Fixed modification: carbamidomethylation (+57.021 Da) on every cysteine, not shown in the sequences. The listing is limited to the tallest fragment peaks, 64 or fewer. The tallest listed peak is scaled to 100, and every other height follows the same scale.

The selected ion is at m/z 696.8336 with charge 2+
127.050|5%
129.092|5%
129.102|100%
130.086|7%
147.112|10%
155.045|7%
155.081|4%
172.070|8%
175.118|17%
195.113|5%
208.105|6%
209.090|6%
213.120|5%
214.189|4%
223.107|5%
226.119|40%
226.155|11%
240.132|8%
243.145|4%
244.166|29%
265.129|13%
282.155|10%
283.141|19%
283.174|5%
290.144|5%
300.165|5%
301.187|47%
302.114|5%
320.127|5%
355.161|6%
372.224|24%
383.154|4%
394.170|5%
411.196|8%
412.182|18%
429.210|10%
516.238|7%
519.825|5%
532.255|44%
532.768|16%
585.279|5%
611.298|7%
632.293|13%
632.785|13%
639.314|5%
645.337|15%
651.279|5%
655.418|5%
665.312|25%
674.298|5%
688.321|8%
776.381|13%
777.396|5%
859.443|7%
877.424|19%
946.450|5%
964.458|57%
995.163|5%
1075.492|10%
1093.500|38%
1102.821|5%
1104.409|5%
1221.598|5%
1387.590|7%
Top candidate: GNKESTMICAGPK - firm
Mods: only the fixed ones
Calculated mass: 1391.6537 Da
Precursor error: -0.8 ppm
Backbone bonds with an ion: 11 of 12
Order not shown by the fragments: G1-N2
Annotation: 129.102 -> y_1-H2O; 130.086 -> y_1-NH3; 147.112 -> y_1; 155.045 -> b_2-NH3; 155.081 -> int. GP; 172.070 -> b_2; 226.119 -> int. AGP; 226.155 -> y_2-H2O; 243.145 -> int. NK; 244.166 -> y_2; 282.155 -> b_3-H2O; 283.141 -> b_3-NH3; 283.174 -> y_3-H2O; 300.165 -> b_3; 301.187 -> y_3; 302.114 -> int. STM-H2O; 320.127 -> int. STM; 372.224 -> y_4; 411.196 -> b_4-H2O; 412.182 -> b_4-NH3; 429.210 -> b_4; 516.238 -> b_5; 532.255 -> y_5; 611.298 -> y_11^2; 645.337 -> y_6; 688.321 -> precursor-NH3^2; 776.381 -> y_7; 877.424 -> y_8; 946.450 -> y_9-H2O; 964.458 -> y_9; 1075.492 -> y_10-H2O; 1093.500 -> y_10; 1221.598 -> y_11

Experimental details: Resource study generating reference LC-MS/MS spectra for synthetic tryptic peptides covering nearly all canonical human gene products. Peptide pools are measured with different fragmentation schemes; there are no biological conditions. Recorded for this sample: run type: standard. Precursor fragmentation: HCD. Material: synthetic peptides.